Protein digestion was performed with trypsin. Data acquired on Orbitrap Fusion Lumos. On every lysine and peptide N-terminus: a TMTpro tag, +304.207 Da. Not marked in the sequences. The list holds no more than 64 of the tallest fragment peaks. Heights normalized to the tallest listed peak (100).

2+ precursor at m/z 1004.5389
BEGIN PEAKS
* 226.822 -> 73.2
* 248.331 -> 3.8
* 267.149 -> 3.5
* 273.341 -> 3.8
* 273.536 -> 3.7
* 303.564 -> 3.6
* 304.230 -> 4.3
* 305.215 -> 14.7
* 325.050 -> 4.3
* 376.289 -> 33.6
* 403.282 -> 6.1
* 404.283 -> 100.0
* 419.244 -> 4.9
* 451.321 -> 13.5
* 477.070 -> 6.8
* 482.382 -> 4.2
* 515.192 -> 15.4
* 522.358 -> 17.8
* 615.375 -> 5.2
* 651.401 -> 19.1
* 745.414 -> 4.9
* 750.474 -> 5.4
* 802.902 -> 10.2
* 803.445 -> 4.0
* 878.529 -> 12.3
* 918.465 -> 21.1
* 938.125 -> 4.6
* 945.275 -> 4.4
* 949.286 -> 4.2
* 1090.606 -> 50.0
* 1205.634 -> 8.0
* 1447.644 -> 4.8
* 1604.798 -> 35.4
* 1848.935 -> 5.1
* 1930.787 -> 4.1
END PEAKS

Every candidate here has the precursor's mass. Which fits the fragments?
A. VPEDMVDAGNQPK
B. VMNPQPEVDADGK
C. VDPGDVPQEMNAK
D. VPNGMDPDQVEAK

Choose D, VPNGMDPDQVEAK. b and y ions with a match: 5 for A, 4 for B, 5 for C and 13 for D.

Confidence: firm
Annotated peaks: intact tag 305.215, a1 376.289, b1 404.283, y1 451.321, PNGMD internal 515.192, y2 522.358, b3 615.375, y3 651.401, y4 750.474, y12^2 802.902, b5 803.445, y5 878.529, b6 918.465, y7 1090.606, y8 1205.634, y12 1604.798